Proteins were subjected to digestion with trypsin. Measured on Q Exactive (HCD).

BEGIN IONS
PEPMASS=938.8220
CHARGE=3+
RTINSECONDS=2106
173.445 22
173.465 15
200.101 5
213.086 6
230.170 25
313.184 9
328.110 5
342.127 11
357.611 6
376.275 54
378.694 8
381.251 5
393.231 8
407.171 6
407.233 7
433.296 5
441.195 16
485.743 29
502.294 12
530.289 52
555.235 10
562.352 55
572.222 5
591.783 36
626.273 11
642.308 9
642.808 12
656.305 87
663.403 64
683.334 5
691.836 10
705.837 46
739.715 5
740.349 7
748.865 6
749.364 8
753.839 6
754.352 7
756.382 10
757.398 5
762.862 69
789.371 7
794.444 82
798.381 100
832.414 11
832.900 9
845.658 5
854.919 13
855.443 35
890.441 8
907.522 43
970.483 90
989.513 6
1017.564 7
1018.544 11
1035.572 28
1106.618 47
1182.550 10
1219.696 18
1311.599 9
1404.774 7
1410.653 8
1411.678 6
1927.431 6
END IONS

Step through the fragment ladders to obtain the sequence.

The precursor at m/z 938.8220, charge 3+, has a neutral mass of 2813.444 Da.

Here is the y series, read from the C-terminus and starting from water plus a proton (19.018):
y1 376.275: +357.257 = K(+229.16)
y2 562.352: +186.077 = W
y3 663.403: +101.051 = T
y4 794.444: +131.041 = M
y5 907.522: +113.078 = L/I
y6 1035.572: +128.050 = Q
y7 1106.618: +71.046 = A
y8 1219.696: +113.078 = L/I
y10 1404.774: +185.078 = tentatively A + N, or G + Q, order unknown
MH+ exceeds the last y ion by 1409.68, corresponding to a stretch that the mass alone does not identify

From a start of one proton (1.007), the b ions read from the N-terminal end:
b1 393.231: +392.224 = Y with the terminal +229.16
b2 530.289: +137.058 = H
b4 756.382: +226.093 = tentatively E + P, order unknown
b5 855.443: +99.061 = V
b6 970.483: +115.040 = D
b8 1182.550: +212.067 = tentatively D + P, order unknown
b9 1311.599: +129.049 = E
b10 1410.653: +99.054 = V

These steps get as far as [TMT6plex]-YH[226.093 Da]VD[212.067 Da]EV[185.078 Da]LAQLMTWK[TMT6plex], leaving the gaps open. Read L as L or I.

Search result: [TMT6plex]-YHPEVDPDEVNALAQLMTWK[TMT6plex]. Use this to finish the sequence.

226.093 Da is PE, whose residues add up to 226.095.
212.067 Da is PD, whose residues add up to 212.080.
185.078 Da is NA, whose residues add up to 185.080.
Peptide mass: 2813.446 Da (calculated).

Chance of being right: 99%
What each peak is: b12^2+ = 798.381, b6 = 970.483, b9^2+ = 656.305, y4 = 794.444, b11^2+ = 762.862, y3 = 663.403, y2 = 562.352, y1 = 376.275, b2 = 530.289, y7 = 1106.618, b10^2+ = 705.837, y5 = 907.522, b8^2+ = 591.783, b5 = 855.443, b6^2+ = 485.743, y6 = 1035.572, intact tag = 230.170, y8 = 1219.696, int PEVD = 441.195, b13^2+ = 854.919, a2 = 502.294, int PDE = 342.127, y6-NH3 = 1018.544, int PDEVNA = 626.273, b4 = 756.382, b8 = 1182.550, int PDEVN = 555.235, b9 = 1311.599, int LAQ = 313.184, b10 = 1410.653, b4^2+ = 378.694, b14^2+ = 890.441, b1 = 393.231, y10 = 1404.774, b12-H2O^2+ = 789.371, b11-NH3^2+ = 754.352, y6-H2O = 1017.564, int DP = 213.086, int AQ = 200.101, int DPD = 328.110